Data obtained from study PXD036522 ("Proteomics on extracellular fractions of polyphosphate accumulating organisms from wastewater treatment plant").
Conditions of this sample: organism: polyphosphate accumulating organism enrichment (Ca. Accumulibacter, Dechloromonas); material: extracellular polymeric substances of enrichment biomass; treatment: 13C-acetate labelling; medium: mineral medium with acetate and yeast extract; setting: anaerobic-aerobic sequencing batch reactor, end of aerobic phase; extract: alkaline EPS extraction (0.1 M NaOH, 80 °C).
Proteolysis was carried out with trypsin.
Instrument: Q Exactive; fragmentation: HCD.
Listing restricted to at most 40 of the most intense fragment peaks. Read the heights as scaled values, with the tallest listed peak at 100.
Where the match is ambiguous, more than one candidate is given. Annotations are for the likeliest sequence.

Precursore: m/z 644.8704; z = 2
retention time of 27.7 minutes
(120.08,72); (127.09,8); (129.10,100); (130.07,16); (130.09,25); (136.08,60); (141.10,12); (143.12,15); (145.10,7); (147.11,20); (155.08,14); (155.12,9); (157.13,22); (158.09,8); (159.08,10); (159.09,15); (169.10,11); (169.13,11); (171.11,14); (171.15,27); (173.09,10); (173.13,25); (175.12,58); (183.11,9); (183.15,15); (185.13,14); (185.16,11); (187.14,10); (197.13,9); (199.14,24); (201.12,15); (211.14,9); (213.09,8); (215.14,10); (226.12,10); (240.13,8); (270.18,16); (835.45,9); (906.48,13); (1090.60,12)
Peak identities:
mz,ion
175.12,y1 +R
835.45,y7
906.48,y8 +A
1090.60,y10 +AL
199.14,b2 +VV
270.18,b3 +A
158.09,y1-NH3
171.15,a2
120.08,F immonium
Peptide: VVALANSVVFNR (confidence 90%)
Molecular formula: C58H97N17O16; Monoisotopic mass: 1287.7299 Da; Explained intensity: 31%; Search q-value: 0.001; Residues the ladder does not order: N6-N11